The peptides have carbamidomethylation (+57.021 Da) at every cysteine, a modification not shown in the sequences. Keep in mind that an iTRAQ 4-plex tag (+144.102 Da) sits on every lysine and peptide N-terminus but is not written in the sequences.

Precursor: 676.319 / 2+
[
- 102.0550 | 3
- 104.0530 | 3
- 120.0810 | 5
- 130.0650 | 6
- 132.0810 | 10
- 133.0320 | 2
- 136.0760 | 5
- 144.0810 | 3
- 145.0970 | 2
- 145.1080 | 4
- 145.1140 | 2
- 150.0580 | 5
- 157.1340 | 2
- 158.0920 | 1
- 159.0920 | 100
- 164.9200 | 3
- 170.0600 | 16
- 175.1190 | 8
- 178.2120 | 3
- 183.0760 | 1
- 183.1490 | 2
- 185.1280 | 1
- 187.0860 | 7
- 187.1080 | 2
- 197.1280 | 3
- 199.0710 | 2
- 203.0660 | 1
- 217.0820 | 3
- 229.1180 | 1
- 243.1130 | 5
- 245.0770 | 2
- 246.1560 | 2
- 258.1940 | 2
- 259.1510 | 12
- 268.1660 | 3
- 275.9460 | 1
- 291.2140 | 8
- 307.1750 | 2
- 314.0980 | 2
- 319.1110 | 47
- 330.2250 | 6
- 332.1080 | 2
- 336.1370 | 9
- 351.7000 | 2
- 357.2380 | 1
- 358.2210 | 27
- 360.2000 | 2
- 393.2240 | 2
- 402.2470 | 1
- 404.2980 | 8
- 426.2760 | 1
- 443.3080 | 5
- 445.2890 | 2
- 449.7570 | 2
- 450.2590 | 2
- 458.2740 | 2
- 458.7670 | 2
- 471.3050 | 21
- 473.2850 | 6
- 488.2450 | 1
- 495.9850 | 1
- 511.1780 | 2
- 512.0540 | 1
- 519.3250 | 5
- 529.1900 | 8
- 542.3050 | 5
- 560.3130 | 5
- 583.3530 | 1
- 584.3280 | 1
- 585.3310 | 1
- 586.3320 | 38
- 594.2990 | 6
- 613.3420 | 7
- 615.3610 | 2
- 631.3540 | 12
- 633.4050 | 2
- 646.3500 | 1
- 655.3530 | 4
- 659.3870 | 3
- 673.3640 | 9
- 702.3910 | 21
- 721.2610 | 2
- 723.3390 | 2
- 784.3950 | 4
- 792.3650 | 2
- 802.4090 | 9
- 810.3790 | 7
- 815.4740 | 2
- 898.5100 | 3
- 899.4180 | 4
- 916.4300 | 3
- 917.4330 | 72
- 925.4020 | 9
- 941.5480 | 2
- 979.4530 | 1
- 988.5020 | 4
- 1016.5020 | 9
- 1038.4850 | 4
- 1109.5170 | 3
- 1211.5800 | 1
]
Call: NVLDSEDVWM
Probability correct: 99%
Next best: n/a
PTMs: only the fixed ones
Chemical formula: C56[13C]3H90N13[15N]O20S
Calculated mass: 1350.6248 Da
Matched intensity: 53%
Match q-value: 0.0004
Protein match: Protein disulfide-isomerase A6 (Pdia6, Q922R8)
Location: 173-182
Neutral mass: 1350.623 Da
Order not shown by the fragments: none
Peak labels:
mz,ion
102.0550,imm(E)
104.0530,imm(M)
145.1080,whole tag
150.0580,y1
159.0920,imm(W)
199.0710,int SE-H2O
203.0660,int DS
217.0820,int SE
229.1180,int LD
245.0770,int ED
259.1510,b1
314.0980,int DSE-H2O
330.2250,a2
332.1080,int DSE
336.1370,y2
358.2210,b2
443.3080,a3
471.3050,b3
586.3320,b4
655.3530,b5-H2O
673.3640,b5
784.3950,b6-H2O
802.4090,b6
899.4180,b7-H2O
917.4330,b7
988.5020,a8
1016.5020,b8

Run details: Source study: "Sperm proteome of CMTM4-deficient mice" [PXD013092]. Species of origin: Mus musculus. Experimental condition: material: sperm; itraq mix: Cmtm4 knockout and wild type. The proteins underwent trypsin digestion. MS/MS acquired on Q Exactive.